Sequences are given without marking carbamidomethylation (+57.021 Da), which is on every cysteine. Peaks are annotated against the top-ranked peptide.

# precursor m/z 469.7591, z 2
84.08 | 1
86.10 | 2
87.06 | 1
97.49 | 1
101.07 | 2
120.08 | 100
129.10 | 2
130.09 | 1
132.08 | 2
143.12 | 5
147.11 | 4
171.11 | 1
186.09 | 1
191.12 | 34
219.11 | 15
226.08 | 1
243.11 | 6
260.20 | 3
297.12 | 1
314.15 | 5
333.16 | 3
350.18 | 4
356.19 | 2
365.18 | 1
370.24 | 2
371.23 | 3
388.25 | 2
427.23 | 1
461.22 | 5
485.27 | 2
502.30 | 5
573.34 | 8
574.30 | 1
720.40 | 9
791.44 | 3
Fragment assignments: imm(K-NH3) 84.08 | imm(L/I) 86.10 | imm(N) 87.06 | imm(Q) 101.07 | imm(F) 120.08 | y1-H2O+ 129.10 | y1-NH3+ 130.09 | y1+ 147.11 | internal AN 186.09 | a2+ 191.12 | b2+ 219.11 | internal NQ 243.11 | y2+ 260.20 | internal ANQ 314.15 | internal FAN 333.16 | internal NQL 356.19 | y3-H2O+ 370.24 | y3-NH3+ 371.23 | y3+ 388.25 | internal ANQL 427.23 | internal FANQ 461.22 | y4-NH3+ 485.27 | y4+ 502.30 | y5+ 573.34 | y6+ 720.40 | y7+ 791.44
Rank 1: FAFANQLK 99%
PTMs: none | Molecular formula: C45H67N11O11 | Calculated monoisotopic mass: 937.5022 Da | Error: +1.6 ppm | Share of listed intensity explained: 92% | Bonds covered: 7 of 7 | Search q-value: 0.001

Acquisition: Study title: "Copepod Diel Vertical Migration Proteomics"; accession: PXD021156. Sample conditions: organism: Pleuromamma xiphias; material: whole body (single copepod); setting: open ocean, subtropical Atlantic, plankton tow. Proteolysis: trypsin. The spectra come from Q Exactive, and fragmentation was by HCD.